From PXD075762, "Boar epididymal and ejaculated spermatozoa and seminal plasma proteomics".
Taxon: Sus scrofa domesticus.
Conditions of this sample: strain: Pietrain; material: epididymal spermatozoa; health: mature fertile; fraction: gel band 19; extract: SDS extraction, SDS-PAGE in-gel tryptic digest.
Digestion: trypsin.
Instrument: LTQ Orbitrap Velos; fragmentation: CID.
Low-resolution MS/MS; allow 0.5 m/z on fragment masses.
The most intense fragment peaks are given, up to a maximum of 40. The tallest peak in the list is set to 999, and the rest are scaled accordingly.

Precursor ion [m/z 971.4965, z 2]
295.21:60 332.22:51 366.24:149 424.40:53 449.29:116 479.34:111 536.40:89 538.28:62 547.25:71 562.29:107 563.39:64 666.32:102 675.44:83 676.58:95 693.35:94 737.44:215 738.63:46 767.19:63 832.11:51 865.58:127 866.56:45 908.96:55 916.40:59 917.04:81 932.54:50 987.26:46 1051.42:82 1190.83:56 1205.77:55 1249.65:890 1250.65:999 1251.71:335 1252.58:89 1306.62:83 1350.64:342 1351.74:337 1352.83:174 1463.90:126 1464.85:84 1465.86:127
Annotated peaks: 666.32 y5, 737.44 y6, 865.58 y7, 1051.42 y8, 1249.65 y10, 1350.64 y11, 1463.90 y12, 295.21 b2, 366.24 b3, 479.34 b4, 693.35 b6, 1205.77 b10, 675.44 b6-H2O, 738.63 y6 isotope, 866.56 y7 isotope, 1351.74 y11 isotope, 1464.85 y12 isotope
Candidate: FFALLTPTWKAETTC(cam)R - 99%
Theoretical neutral mass: 1940.9819 Da
Share of listed intensity explained: 50%
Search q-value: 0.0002
Measured neutral mass: 1940.978 Da
Residues the ladder does not order: P7-T8, E12-R16